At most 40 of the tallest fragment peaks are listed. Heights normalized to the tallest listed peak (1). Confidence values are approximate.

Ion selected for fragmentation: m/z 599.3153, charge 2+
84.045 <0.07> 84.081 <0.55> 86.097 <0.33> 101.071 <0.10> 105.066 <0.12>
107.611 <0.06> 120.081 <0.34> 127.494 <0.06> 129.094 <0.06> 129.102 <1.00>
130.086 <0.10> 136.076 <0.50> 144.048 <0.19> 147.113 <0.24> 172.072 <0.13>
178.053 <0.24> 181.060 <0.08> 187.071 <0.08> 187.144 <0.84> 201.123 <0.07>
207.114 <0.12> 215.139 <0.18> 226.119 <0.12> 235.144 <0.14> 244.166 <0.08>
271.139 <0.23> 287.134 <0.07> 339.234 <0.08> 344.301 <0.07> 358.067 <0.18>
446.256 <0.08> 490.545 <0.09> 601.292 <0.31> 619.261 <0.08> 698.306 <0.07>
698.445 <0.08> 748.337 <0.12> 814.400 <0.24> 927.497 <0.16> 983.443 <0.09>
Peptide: NGVLNVGPNGEK
Probability: 90%
Modified residues: none; Formula: C50H84N16O18; Theoretical neutral mass: 1196.6149 Da; Error: +0.9 ppm; Share of listed intensity explained: 43%; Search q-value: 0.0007; Measured neutral mass: 1196.616 Da
Peak identities: 84.045 is immonium E-H2O | 84.081 is immonium K-NH3 | 86.097 is immonium L/I | 129.102 is y1-H2O | 130.086 is y1-NH3 | 147.113 is y1 | 172.072 is b2 | 271.139 is b3 | 601.292 is y6 | 814.400 is y8 | 927.497 is y9

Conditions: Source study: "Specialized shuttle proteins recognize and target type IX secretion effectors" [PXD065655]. The sample derives from Flavobacterium johnsoniae. Experimental condition: strain: CJ1827 (streptomycin-resistant derivative of ATCC 17061); material: cell lysate; medium: Casitone Yeast Extract (CYE); extract: anti-GFP co-immunoprecipitation after DSSO cross-linking. Cleaved with trypsin. Tandem mass spectra were obtained on Q Exactive Plus. Fragment m/z values are singly charged equivalents where a charge could be assigned, and as recorded otherwise.